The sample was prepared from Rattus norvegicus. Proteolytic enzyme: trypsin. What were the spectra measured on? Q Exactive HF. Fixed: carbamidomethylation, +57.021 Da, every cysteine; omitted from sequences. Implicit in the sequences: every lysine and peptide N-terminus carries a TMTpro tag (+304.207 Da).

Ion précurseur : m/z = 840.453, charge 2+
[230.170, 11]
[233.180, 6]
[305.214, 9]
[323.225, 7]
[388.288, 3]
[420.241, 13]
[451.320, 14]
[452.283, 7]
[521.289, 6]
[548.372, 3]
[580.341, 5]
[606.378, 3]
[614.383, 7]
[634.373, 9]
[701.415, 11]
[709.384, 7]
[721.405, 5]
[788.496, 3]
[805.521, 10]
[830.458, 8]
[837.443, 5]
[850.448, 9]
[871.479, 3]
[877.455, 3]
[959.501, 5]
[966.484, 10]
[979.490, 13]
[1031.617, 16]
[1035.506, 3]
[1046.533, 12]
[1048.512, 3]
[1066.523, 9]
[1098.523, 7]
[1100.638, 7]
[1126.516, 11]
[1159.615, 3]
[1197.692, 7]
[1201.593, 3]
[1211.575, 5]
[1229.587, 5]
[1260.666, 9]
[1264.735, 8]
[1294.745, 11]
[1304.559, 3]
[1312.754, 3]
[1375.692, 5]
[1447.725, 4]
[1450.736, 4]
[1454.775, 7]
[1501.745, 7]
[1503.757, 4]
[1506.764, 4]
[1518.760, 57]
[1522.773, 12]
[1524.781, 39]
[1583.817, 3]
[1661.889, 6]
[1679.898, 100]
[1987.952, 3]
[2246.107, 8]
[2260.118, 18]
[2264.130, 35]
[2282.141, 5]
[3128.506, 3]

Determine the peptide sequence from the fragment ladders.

Precursor m/z 840.453, charge 2+, neutral mass 1678.891 Da.

y series, C-terminal end first, starting from the mass of water plus a proton (19.018):
y1 451.320: +432.302 = K(+304.21)
y2 614.383: +163.063 = Y
y3 701.415: +87.032 = S
y4 830.458: +129.043 = E
y5 959.501: +129.043 = E
y6 1046.533: +87.032 = S
y7 1159.615: +113.082 = L/I
y8 1260.666: +101.051 = T
From the final y ion to the whole peptide (MH+): 419.23 = D with the terminal +304.21

b series, N-terminal end first, starting from the mass of a proton (1.007):
b1 420.241: +419.234 = D with the terminal +304.21
b2 521.289: +101.048 = T
b3 634.373: +113.084 = L/I
b4 721.405: +87.032 = S
b5 850.448: +129.043 = E
b6 979.490: +129.042 = E
b7 1066.523: +87.033 = S
b8 1229.587: +163.064 = Y
Gap from the last b ion to MH+ - H2O: 432.30 = K(+304.21)

Peptide: DTLSEESYK | calculated mass: 1678.891 Da. Telling L from I takes more than these masses.

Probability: 0.99
Peaks accounted for:
451.320,y1
614.383,y2
701.415,y3
830.458,y4
959.501,y5
1046.533,y6
1159.615,y7
1260.666,y8
420.241,b1
521.289,b2
634.373,b3
721.405,b4
850.448,b5
979.490,b6
1066.523,b7
1229.587,b8
1048.512,b7-H2O
1211.575,b8-H2O
606.378,a3
1201.593,a8
1679.898,prec
305.214,cleaved tag